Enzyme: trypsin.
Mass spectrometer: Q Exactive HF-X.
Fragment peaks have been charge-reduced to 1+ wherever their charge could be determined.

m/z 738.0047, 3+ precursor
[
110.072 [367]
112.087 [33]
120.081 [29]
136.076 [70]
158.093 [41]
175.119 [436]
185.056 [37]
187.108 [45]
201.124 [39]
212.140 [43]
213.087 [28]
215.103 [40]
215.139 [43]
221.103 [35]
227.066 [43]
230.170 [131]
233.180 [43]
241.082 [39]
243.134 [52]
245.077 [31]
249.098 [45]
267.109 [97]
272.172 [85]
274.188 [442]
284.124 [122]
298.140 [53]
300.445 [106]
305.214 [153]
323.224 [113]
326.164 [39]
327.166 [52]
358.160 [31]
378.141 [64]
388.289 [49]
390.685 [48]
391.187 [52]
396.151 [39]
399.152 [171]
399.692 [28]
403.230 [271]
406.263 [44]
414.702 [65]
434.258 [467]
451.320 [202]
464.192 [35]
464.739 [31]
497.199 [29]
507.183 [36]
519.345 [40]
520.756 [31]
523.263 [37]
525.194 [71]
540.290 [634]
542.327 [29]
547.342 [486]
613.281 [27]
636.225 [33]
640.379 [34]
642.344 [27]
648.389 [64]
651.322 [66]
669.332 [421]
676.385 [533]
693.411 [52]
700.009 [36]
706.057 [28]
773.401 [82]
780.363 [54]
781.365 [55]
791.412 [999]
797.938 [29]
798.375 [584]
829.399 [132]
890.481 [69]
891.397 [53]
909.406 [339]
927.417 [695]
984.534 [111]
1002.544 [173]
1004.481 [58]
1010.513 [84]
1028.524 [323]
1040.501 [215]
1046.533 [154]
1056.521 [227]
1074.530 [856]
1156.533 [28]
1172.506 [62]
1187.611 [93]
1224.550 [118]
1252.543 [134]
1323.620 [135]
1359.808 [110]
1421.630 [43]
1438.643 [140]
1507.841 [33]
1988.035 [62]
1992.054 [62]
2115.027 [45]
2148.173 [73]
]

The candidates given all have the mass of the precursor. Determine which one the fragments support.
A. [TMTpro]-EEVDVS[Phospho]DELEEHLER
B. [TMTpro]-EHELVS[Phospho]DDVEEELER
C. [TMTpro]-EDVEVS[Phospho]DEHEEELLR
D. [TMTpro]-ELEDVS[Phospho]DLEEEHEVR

It is D, [TMTpro]-ELEDVS[Phospho]DLEEEHEVR.

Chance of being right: 99%
Fragment ions: 110.072 (imm(H)), 112.087 (imm(R-NH3)), 158.093 (y1-NH3), 175.119 (y1), 187.108 (int(DV-CO)), 215.103 (int(DV)), 215.139 (int(LE-CO)), 227.066 (int(ED-H2O)), 243.134 (int(LE)), 245.077 (int(ED)), 249.098 (int(EH-H2O)), 267.109 (int(EH)), 274.188 (y2), 305.214 (tag ion), 326.164 (y5-H2O^2), 358.160 (int(LED)), 378.141 (int(EEH-H2O)), 390.685 (y6-H2O^2), 396.151 (int(EEH)), 399.692 (y6^2), 403.230 (y3), 406.263 (a1), 434.258 (b1), 519.345 (a2), 520.756 (y8^2), 523.263 (y4-NH3), 525.194 (int(EEEH)), 540.290 (y4), 547.342 (b2), 648.389 (a3), 651.322 (y5-H2O), 669.332 (y5), 676.385 (b3), 773.401 (b4-H2O), 780.363 (y6-H2O), 781.365 (y6-H2O+i), 791.412 (b4), 798.375 (y6), 890.481 (b5), 909.406 (y7-H2O), 927.417 (y7), 1040.501 (y8), 1074.530 (b7-H3PO4), 1172.506 (b7), 1187.611 (b8-H3PO4), 1224.550 (y10-H3PO4), 1323.620 (y11-H3PO4), 1438.643 (y12-H3PO4)